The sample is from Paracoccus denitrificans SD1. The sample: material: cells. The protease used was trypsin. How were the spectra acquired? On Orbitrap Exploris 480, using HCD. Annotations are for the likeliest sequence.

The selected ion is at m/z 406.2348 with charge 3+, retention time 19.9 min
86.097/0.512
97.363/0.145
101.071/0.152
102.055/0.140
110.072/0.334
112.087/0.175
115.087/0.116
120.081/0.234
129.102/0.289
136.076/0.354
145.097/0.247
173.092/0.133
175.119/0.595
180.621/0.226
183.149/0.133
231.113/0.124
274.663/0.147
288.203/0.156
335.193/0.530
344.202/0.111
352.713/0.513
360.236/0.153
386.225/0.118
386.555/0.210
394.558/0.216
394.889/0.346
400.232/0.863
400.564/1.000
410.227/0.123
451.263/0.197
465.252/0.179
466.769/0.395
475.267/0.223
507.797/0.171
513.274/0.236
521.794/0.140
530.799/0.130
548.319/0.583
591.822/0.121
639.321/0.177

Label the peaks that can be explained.
175.119  y1 +R
288.203  y2 +I
451.263  y3 +Y
548.319  y4 +P
274.663  y4++
352.713  y5++ +R
410.227  y6++ +D
466.769  y7++ +L
513.274  b4
335.193  b5++ +R
465.252  b7++ +PY
521.794  b8++ +I
344.202  y5-NH3++
101.071  a1
400.232  precursor-H2O+++
400.564  precursor-NH3+++
86.097  immonium L/I
112.087  immonium R-NH3
136.076  immonium Y

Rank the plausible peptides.
QRLDRPYIR (confident)

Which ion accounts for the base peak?
You are looking at precursor-NH3+++ at m/z 400.564, which corresponds to the whole peptide after loss of ammonia.

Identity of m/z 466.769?
m/z 466.769 represents y7++, namely the last 7 residues (LDRPYIR), charge 2+.

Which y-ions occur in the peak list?
y1, y2, y3, y4, y5, y6 and y7.